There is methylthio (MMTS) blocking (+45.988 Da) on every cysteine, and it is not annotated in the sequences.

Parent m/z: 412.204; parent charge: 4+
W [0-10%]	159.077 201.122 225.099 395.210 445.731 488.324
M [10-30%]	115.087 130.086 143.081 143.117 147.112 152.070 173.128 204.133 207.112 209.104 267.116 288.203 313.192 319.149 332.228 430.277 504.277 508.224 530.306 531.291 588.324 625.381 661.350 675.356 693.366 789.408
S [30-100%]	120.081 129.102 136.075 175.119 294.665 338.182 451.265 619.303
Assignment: HAQGNFTTGIDGDKGK
Certainty: 99%
Theoretical neutral mass: 1644.7856 Da; Intensity explained: 37%; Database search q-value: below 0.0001; Protein match: T-complex protein 1 subunit gamma (CCT3, P39077); Residues: 475-490; Taxon: Saccharomyces cerevisiae; Measured neutral mass: 1644.787 Da
Peak annotations:
F immonium: 120.081
y1-H2O+: 129.102
y1-NH3+: 130.086
y1+: 147.112
y2+: 204.133
b2+: 209.104
b3-H2O+: 319.149
y3+: 332.228
y8++: 395.210
y9++: 445.731
y5+: 504.277
b5+: 508.224
y6+: 619.303
y8+: 789.408

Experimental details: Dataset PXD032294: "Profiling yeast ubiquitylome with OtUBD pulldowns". Sampled organism(s): Saccharomyces cerevisiae. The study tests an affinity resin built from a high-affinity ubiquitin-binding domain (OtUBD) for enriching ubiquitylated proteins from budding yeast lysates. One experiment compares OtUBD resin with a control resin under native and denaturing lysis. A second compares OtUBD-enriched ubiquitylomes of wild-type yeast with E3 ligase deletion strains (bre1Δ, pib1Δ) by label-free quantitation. The sample: material: whole cell lysate, affinity pulldown eluate; medium: YPD; time: mid-exponential phase. Digestion enzyme: trypsin. These spectra were measured on Q Exactive.